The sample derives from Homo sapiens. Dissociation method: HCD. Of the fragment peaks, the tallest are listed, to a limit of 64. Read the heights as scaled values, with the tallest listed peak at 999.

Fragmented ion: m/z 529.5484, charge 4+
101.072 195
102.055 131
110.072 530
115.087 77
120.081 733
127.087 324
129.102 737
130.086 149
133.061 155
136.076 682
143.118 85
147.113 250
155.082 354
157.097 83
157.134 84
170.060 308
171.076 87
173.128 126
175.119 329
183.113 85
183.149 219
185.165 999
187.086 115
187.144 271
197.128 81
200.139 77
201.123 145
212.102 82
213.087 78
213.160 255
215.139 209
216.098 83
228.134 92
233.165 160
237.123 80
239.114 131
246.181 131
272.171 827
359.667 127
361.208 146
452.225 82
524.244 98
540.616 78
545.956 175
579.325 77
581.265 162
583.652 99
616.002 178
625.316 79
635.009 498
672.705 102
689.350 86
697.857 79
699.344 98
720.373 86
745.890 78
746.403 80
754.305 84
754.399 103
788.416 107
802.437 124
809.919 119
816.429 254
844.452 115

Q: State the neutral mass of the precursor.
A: With 1.00728 as the proton mass, (m/z − 1.00728) × 4 = 2114.164 Da.

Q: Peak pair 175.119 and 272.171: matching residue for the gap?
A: The gap equals 97.052 and corresponds to proline (P), which has a residue mass of 97.053.

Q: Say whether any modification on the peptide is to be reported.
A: None.

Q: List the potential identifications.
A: VLGPIQLQTPPRREEEPR (99%)

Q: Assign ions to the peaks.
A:
* 175.119 = y1
* 272.171 = y2
* 697.857 = y11^2
* 754.399 = y12^2
* 545.956 = y13^3
* 583.652 = y14^3
* 616.002 = y15^3
* 635.009 = y16^3
* 672.705 = y17^3
* 213.160 = b2
* 625.316 = y10-NH3^2
* 689.350 = y11-NH3^2
* 745.890 = y12-NH3^2
* 809.919 = y13-NH3^2
* 185.165 = a2
* 101.072 = imm. Q
* 102.055 = imm. E

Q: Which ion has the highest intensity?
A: mz=185.165; ion=a2; description=the first 2 residues (VL), charge 1+, minus CO